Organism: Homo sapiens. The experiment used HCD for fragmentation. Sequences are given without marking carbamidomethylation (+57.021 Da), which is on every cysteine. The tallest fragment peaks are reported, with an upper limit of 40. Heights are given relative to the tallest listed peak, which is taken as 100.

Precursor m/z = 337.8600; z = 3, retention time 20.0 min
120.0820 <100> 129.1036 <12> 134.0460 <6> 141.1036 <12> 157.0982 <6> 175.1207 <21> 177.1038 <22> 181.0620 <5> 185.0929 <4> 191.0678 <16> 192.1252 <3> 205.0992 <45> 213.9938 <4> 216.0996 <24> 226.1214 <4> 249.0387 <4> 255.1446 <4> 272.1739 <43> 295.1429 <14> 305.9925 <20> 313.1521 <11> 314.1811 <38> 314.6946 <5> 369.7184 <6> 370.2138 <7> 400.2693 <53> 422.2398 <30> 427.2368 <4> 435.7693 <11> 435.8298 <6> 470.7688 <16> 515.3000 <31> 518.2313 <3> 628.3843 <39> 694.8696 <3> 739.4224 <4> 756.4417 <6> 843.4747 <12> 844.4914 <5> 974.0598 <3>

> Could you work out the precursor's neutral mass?
Subtract 1.00728 from the m/z and multiply the result by 3: 1010.558 Da.

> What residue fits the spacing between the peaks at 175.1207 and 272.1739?
Gap 97.0532: proline (P), residue mass 97.0528.

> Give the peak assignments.
a2	141.1036
int(PS-CO)	157.0982
y1	175.1207
int(PS)	185.0929
y3-NH3^2+	192.1252
int(SQ)	216.0996
y2-NH3	255.1446
y2	272.1739
int(PSQ-H2O)	295.1429
int(PSQ)	313.1521
y8^3+	314.1811
y5^2+	314.6946
y6-H2O^2+	369.7184
y6-NH3^2+	370.2138
y3	400.2693
y7^2+	422.2398
y8^2+	470.7688
y4	515.3000
y5	628.3843
y6-NH3	739.4224
y6	756.4417
y7	843.4747

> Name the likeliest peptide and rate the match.
APSQLDKPR (prob. 99%)